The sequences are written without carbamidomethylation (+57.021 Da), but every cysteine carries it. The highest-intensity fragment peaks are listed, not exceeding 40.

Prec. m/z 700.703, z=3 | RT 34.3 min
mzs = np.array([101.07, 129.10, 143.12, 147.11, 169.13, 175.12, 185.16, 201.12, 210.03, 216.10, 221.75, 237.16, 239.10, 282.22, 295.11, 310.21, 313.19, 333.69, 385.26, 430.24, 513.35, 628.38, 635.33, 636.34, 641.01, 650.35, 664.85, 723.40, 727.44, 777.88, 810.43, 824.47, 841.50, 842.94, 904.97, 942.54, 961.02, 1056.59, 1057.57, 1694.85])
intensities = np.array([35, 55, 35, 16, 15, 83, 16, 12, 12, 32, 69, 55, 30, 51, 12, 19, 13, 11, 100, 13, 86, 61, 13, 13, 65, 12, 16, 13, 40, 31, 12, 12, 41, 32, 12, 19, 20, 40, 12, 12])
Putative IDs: {"(+42.01)-M(+15.99)ILIQDGSQNTNVDKPLR": "90%"}
Modified residues: acetylation on the N-terminus and oxidation on M1
Chemical formula: C88H150N26O31S
Theoretical neutral mass: 2099.0681 Da
Matched intensity: 52%
Cleavages seen: 11 of 17
Source protein: Far upstream element-binding protein 2 (KHSRP, Q92945)
Location: 267-284
Taxon: Homo sapiens
Measured neutral mass: 2099.087 Da
Peaks accounted for: 385.26 y3+ | 513.35 y4+ | 175.12 y1+ | 628.38 y5+ | 841.50 y7+ | 727.44 y6+ | 1056.59 y9+ | 101.07 imm Q | 216.10 internal-SQ | 842.94 y15++ | 777.88 y14-NH3++ | 942.54 y8+ | 664.85 y12++ | 636.34 y11++ | 824.47 y7-NH3+

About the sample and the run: Organism(s): Homo sapiens. Conditions of this sample: material: liver tissue; method: LC-MS/MS, Q Exactive HF. Protease for the digest: trypsin. The peptide ions were fragmented by HCD.